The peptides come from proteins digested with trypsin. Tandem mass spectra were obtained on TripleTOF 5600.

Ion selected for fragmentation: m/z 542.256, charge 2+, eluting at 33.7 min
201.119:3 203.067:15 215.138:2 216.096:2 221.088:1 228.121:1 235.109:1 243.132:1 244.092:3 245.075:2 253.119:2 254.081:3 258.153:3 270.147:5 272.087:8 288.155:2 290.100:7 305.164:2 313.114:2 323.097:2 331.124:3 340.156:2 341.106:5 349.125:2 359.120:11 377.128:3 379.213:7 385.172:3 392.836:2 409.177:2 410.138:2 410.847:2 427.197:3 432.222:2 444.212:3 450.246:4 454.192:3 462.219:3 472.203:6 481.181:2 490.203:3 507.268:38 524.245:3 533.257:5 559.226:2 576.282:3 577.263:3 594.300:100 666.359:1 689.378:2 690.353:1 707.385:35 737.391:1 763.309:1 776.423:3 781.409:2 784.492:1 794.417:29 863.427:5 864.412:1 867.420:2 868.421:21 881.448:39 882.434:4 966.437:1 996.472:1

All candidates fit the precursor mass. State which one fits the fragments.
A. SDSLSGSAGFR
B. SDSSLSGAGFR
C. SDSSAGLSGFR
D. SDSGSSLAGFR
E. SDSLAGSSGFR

The peptide is SDSSLSGAGFR (B).

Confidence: 99%
Ion assignments: y3 379.213 | y4 450.246 | y5 507.268 | y6 594.300 | y7 707.385 | y8 794.417 | y9 881.448 | y10 996.472 | b2 203.067 | b3 290.100 | b4 377.128 | y2-NH3 305.164 | y7-H2O 689.378 | y7-NH3 690.353 | y9-H2O²⁺ 432.222 | b3-H2O 272.087 | b4-H2O 359.120 | b5-H2O 472.203 | parent-H2O²⁺ 533.257 | internal-SGA 216.096 | internal-SSL-H2O 270.147 | internal-SSL 288.155